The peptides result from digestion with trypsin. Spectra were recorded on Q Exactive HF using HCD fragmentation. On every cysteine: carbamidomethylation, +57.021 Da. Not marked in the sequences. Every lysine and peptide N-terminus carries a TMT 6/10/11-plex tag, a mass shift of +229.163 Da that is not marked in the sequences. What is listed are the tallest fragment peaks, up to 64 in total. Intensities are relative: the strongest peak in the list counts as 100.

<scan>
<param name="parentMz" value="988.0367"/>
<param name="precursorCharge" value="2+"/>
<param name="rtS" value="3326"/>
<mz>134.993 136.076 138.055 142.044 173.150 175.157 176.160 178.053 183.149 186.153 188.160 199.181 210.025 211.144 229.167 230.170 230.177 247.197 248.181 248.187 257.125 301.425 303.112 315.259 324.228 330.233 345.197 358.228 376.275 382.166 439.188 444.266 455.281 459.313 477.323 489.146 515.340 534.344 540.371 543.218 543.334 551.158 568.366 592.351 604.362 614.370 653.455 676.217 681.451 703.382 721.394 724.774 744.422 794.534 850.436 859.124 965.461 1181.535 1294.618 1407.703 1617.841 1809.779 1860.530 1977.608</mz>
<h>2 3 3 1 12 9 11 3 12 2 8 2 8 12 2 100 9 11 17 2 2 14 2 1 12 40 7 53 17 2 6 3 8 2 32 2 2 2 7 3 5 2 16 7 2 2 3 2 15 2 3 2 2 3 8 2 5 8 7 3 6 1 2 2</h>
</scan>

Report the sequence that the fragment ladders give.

Precursor neutral mass is 1974.059 Da (m/z 988.0367, charge state 2+).

Take water plus a proton (19.018) as the start and read the y series from the C-terminus:
y1 376.275: +357.257 = K(+229.16)
y2 477.323: +101.048 = T
y3 592.351: +115.028 = D
y4 721.394: +129.043 = E
y5 850.436: +129.042 = E
y6 965.461: +115.025 = D
y8 1181.535: +216.074 = a gap that fits D + T, or E + S (order open)
y9 1294.618: +113.083 = L/I
y10 1407.703: +113.085 = L/I
y12 1617.841: +210.138 = a gap that fits L/I + P (order open)
How far from the last y ion to MH+? 357.23 = Q with the terminal +229.16

b ladder (N-terminus first), start = proton (1.007):
b1 358.228: +357.221 = Q with the terminal +229.16
b2 455.281: +97.053 = P
b3 568.366: +113.085 = L/I
b4 681.451: +113.085 = L/I
b5 794.534: +113.083 = L/I

Combined: QPLLL[gap 216.074]DEEDTK. These steps give only the mass of each gap. L is written for L/I.

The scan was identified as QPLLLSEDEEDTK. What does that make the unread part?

216.074: SE, 216.075 by calculation
Total: 1974.056 Da calculated, 1974.059 Da from the precursor.

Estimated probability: 0.99
Assignments:
183.149,int(PL-CO)
211.144,int(PL)
230.170,intact tag
324.228,int(PLL)
330.233,a1
358.228,b1
376.275,y1
455.281,b2
459.313,y2-H2O
477.323,y2
489.146,int(DEED)
540.371,a3
568.366,b3
592.351,y3
653.455,a4
681.451,b4
703.382,y4-H2O
721.394,y4
794.534,b5
850.436,y5
965.461,y6
1181.535,y8
1294.618,y9
1407.703,y10
1617.841,y12